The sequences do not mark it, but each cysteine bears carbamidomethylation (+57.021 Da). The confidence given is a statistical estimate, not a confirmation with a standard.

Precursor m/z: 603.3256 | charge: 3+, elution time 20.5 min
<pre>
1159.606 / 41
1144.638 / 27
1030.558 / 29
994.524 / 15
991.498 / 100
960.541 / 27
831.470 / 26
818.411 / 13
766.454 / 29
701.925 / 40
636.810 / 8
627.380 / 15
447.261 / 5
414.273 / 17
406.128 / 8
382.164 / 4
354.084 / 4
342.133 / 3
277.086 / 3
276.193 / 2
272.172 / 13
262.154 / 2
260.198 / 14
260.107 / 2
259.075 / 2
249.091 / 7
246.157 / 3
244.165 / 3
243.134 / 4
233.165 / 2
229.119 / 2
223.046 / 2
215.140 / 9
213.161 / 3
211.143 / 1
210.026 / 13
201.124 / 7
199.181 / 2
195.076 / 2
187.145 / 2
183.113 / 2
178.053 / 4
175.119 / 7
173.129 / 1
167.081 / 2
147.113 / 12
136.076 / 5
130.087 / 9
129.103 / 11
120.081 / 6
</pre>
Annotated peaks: 147.11 -> y1 +K | 260.20 -> y2 +L | 187.15 -> y3²⁺ +L | 701.93 -> y12²⁺ | 766.45 -> y13²⁺ +E | 277.09 -> b2 +M(+15.99)E | 406.13 -> b3 +E | 129.10 -> y1-H2O | 130.09 -> y1-NH3 | 259.08 -> b2-H2O | 342.13 -> b3-CH4SO | 249.09 -> a2 | 120.08 -> immonium F
Candidate peptides:
  M(+15.99)EELQIFRGDTVLLK (fairly confident)
Modified residues: oxidation on M1; Chemical formula: C80H134N20O25S; Calculated monoisotopic mass: 1806.9550 Da; Explained intensity: 26%; Cleavages seen: 5 of 14; Neutral mass: 1806.955 Da; Residues whose order the peaks leave open: M1-E2, L4-V12

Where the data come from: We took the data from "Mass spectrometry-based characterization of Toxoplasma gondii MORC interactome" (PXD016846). The study covers Toxoplasma gondii RH and Toxoplasma gondii PRU. Proteins were cut into peptides with trypsin.